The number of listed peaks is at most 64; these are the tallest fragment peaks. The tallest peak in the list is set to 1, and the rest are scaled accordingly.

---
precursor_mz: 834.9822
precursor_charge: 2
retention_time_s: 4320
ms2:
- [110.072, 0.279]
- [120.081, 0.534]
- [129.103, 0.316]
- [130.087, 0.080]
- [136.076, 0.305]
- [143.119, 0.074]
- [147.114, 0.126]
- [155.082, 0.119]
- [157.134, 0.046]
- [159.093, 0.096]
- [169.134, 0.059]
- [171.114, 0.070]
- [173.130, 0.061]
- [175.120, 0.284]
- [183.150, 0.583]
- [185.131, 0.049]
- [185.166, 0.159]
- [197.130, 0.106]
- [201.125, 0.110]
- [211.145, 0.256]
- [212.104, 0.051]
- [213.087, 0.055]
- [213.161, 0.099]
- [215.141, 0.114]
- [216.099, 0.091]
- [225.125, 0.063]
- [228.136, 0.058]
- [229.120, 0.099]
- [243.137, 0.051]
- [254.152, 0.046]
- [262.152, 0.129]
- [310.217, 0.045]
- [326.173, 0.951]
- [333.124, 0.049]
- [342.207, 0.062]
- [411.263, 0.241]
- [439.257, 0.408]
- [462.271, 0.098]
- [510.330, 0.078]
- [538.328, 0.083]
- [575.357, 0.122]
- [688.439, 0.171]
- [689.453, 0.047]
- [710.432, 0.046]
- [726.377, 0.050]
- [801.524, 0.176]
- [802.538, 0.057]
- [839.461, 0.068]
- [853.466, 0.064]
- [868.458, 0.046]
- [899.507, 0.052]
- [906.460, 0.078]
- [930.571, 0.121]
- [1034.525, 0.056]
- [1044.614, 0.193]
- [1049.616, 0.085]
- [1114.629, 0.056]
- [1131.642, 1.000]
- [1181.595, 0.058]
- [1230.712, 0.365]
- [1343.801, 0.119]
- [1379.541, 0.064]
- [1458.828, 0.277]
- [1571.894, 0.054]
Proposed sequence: PLDLVSNEIILSSLR [0.50]; PLDIVSNEIILSSLR [0.50]
Ions assigned for the leading candidate:
1131.642  y10
326.173  b3
183.150  a2
439.257  b4
1230.712  y11
175.120  y1
1458.828  y13
211.145  b2
411.263  a4
1044.614  y9
801.524  y7
688.439  y6
185.166  int(LV-CO)
575.357  y5
930.571  y8
1343.801  y12
215.141  int(EI-CO)
201.125  int(LS)
229.120  int(LD)
213.161  int(LV)
462.271  y4
538.328  b5
510.330  a5
225.125  int(EI-H2O)
342.207  int(LDL)
173.130  int(LS-CO)
1114.629  y10-NH3
1571.894  y14
243.137  int(EI)

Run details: Protein cleavage by trypsin. The fragments were produced by HCD.